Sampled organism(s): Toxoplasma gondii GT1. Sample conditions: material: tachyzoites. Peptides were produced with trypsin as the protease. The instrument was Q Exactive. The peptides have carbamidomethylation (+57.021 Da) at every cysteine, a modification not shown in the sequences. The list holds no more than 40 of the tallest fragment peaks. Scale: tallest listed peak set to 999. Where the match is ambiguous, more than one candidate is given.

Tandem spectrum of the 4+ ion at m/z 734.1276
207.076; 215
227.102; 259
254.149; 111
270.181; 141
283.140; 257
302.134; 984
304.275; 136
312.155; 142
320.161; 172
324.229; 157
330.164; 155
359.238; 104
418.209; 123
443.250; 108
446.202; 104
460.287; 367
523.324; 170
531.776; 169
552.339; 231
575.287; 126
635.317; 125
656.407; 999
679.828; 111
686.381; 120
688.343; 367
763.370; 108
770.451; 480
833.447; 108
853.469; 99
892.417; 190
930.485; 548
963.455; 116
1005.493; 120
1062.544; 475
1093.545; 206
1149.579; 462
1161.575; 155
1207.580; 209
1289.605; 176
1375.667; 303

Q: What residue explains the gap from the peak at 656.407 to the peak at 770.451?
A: A difference of 114.044 is observed; it matches asparagine (N), residue mass 114.043.

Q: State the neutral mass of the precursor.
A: By the relation M = (m/z − 1.00728) × 4, M is 2932.481 Da.

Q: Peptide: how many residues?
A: 27 amino acid residues.

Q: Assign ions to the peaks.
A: 359.238 -> y3 +LAR; 460.287 -> y4 +T; 656.407 -> y6 +PV; 770.451 -> y7 +N; 930.485 -> y8 +C; 1093.545 -> y9 +Y; 1207.580 -> y10 +N; 1375.667 -> y12 +PA; 688.343 -> y12^2+; 270.181 -> b3 +VVA; 523.324 -> b6 +PGV; 686.381 -> b7 +Y; 833.447 -> b8 +F; 1161.575 -> b11 +AQE; 679.828 -> y12-NH3^2+; 254.149 -> int PGV; 283.140 -> int NAP; 320.161 -> int GVY; 446.202 -> int PANY; 635.317 -> int PGVYFA

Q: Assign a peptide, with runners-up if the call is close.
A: VVAPGVYFAQELVNAPANYCNPVTLAR (99%)

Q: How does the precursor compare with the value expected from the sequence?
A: The theoretical m/z is 734.1299, which gives an error of -3.2 ppm.